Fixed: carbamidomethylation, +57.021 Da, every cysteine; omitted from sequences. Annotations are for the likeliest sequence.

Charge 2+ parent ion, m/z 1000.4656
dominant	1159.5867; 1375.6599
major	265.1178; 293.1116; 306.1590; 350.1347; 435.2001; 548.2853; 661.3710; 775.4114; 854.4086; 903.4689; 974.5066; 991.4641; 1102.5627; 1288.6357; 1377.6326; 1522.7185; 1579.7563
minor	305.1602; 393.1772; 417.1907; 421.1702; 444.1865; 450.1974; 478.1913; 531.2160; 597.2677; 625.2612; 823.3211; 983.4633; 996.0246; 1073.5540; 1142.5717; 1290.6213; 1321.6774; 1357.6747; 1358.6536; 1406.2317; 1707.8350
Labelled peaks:
* 306.1590 = y2
* 435.2001 = y3
* 548.2853 = y4
* 661.3710 = y5
* 775.4114 = y6
* 903.4689 = y7
* 974.5066 = y8
* 1102.5627 = y9
* 1159.5867 = y10
* 1288.6357 = y11
* 1375.6599 = y12
* 1522.7185 = y13
* 1579.7563 = y14
* 854.4086 = y16(2+)
* 293.1116 = b2
* 350.1347 = b3
* 421.1702 = b4
* 478.1913 = b5
* 625.2612 = b6
* 417.1907 = y3-H2O
* 1142.5717 = y10-NH3
* 823.3211 = b8-H2O
* 265.1178 = a2
* 393.1772 = a4
* 450.1974 = a5
* 597.2677 = a6
* 991.4641 = precursor-H2O(2+)
Leading candidate: YEGAGFSEGQAQNILEMR (prob. 99%)
Explained intensity: 85% | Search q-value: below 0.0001 | Protein match: DNA gyrase subunit A (gyrA, A0A7Y4MRZ6) | Protein's organism: Myxococcus xanthus | Residues whose order the peaks leave open: Y1-E2, M17-R18

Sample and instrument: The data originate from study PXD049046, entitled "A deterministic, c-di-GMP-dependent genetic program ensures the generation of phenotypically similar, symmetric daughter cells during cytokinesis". The sample was prepared from Myxococcus xanthus. Recorded for this sample: material: cells; treatment: biotin 100 µM and cephalexin 35 µg/ml; time: 4 h; medium: 1% CTT liquid medium; extract: streptavidin enrichment of biotinylated proteins, on-bead tryptic digest. Digestion of the proteins employed trypsin. Instrument = Orbitrap Exploris 480; fragmentation = HCD.